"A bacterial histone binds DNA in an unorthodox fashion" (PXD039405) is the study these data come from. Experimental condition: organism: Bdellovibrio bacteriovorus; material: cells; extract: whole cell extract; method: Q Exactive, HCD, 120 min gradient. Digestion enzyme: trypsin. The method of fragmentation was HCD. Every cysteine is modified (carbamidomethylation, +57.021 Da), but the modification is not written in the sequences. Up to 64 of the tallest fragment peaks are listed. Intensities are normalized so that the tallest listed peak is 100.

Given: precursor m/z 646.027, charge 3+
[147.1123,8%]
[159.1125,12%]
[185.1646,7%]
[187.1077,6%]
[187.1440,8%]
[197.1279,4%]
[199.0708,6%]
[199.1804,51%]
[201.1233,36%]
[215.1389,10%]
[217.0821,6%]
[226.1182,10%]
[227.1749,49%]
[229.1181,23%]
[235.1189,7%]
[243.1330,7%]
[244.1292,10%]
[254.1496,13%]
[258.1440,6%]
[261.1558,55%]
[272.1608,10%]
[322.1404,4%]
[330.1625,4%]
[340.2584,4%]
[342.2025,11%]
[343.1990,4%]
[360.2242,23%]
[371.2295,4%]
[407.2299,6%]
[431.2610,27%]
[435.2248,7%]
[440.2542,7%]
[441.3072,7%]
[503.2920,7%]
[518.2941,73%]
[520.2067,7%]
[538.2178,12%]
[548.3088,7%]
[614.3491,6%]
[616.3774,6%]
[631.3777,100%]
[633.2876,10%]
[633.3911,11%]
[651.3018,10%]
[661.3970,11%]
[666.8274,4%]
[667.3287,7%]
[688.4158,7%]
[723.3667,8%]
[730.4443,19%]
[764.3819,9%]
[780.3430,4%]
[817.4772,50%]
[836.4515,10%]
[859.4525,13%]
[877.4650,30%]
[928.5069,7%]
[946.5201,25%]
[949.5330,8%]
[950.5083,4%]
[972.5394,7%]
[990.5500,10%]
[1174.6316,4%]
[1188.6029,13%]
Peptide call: ILLTGYTDLESVISAVNK
How sure: 0.99
Modifications: none
Share of listed intensity explained: 79%
From protein: histidine kinase (B9G79_02905, A0A1Z3N542)
Location: 80-97
Taxon: Bdellovibrio bacteriovorus
Order not fixed by the main ion series: G5-Y6
Peak annotations: 147.1123 y1, 261.1558 y2, 360.2242 y3, 431.2610 y4, 518.2941 y5, 631.3777 y6, 730.4443 y7, 817.4772 y8, 946.5201 y9, 1174.6316 y11, 227.1749 b2, 340.2584 b3, 441.3072 b4, 661.3970 b6, 877.4650 b8, 990.5500 b9, 244.1292 y2-NH3, 343.1990 y3-NH3, 614.3491 y6-NH3, 928.5069 y9-H2O, 859.4525 b8-H2O, 972.5394 b9-H2O, 199.1804 a2, 159.1125 internal SV-CO, 187.1077 internal SV, 187.1440 internal LT-CO, 197.1279 internal LT-H2O, 199.0708 internal TD-H2O, 201.1233 internal IS, 215.1389 internal LT, 217.0821 internal TD, 229.1181 internal DL, 243.1330 internal LE, 254.1496 internal LTG-H2O, 258.1440 internal SAV, 272.1608 internal LTG, 322.1404 internal TGY, 371.2295 internal VISA, 435.2248 internal LTGY